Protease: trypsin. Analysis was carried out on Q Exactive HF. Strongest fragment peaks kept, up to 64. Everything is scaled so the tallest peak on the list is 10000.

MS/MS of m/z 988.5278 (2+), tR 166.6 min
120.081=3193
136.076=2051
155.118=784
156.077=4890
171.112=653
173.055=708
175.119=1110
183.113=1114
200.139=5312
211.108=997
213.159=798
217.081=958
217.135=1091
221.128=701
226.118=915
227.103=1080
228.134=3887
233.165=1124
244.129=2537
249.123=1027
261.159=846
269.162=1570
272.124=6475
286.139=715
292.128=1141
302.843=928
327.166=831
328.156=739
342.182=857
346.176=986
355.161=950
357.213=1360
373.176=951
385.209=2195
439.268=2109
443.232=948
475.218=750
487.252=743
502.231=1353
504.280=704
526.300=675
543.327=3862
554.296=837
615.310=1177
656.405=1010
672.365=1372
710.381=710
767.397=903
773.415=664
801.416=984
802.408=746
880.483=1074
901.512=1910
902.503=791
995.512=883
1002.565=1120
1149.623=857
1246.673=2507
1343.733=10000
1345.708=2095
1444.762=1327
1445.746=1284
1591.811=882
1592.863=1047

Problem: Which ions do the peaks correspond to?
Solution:
* 175.119 = y1
* 543.327 = y5
* 656.405 = y6
* 901.512 = y9
* 1002.565 = y10
* 1149.623 = y11
* 1246.673 = y12
* 1343.733 = y13
* 672.365 = y13++
* 1444.762 = y14
* 902.503 = y17++
* 173.055 = b2
* 272.124 = b3
* 385.209 = b4
* 526.300 = y5-NH3
* 615.310 = b6-H2O
* 244.129 = a3
* 357.213 = a4
* 171.112 = int(GI)
* 213.159 = int(VI)
* 221.128 = int(FT-CO)
* 233.165 = int(IF-CO)
* 249.123 = int(FT)
* 261.159 = int(IF)
* 342.182 = int(PPF)
* 346.176 = int(FTP)
* 443.232 = int(FTPP)
* 120.081 = F immonium

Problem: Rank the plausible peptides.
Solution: DGVIFTPPFTSSALPGITR, probability 99%

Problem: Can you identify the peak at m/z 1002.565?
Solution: The annotation at m/z 1002.565 is y10, which stands for the last 10 residues (TSSALPGITR), charge 1+.

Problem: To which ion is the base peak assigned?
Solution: The annotation at m/z 1343.733 is y13, which stands for the last 13 residues (PPFTSSALPGITR), charge 1+.